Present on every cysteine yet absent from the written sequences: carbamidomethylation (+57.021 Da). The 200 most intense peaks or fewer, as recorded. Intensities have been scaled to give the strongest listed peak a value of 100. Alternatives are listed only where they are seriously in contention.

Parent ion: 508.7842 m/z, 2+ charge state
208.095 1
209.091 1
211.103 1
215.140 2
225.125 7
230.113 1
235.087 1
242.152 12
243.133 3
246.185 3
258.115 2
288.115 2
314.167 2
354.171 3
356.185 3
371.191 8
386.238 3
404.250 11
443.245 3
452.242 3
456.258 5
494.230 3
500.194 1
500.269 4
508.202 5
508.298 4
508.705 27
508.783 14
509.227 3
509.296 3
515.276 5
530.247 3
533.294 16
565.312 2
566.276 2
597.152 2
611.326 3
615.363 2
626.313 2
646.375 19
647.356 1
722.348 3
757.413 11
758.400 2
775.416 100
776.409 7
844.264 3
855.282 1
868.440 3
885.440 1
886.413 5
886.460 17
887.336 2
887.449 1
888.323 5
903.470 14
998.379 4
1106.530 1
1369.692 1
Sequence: LQELEGTVK
Probability: 0.99
Next best: n/a
Modified residues: none
Precursor mass error: -1.1 ppm
Intensity explained: 68%
Neutral mass: 1015.554 Da
Identified fragments: 215.140 = EL-CO internal; 225.125 = b2-NH3; 242.152 = b2; 243.133 = EL internal; 246.185 = y2; 354.171 = b3-NH3; 371.191 = b3; 386.238 = y4-H2O; 404.250 = y4; 452.242 = y8 2+; 500.269 = precursor-NH3 2+; 508.783 = precursor 2+; 515.276 = y5-H2O; 533.294 = y5; 646.375 = y6; 757.413 = y7-H2O; 758.400 = y7-NH3; 775.416 = y7; 886.460 = y8-NH3; 903.470 = y8

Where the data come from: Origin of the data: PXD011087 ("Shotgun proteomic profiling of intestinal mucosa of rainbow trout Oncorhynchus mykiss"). Sample origin: Oncorhynchus mykiss. Conditions of this sample: material: posterior intestinal mucosa; treatment: Yersinia ruckeri biotype 1 (CSF007-82) bath exposure; time: 3 days post exposure; extract: FASP tryptic digest. The proteins were cleaved with trypsin. MS instrument: TripleTOF 5600.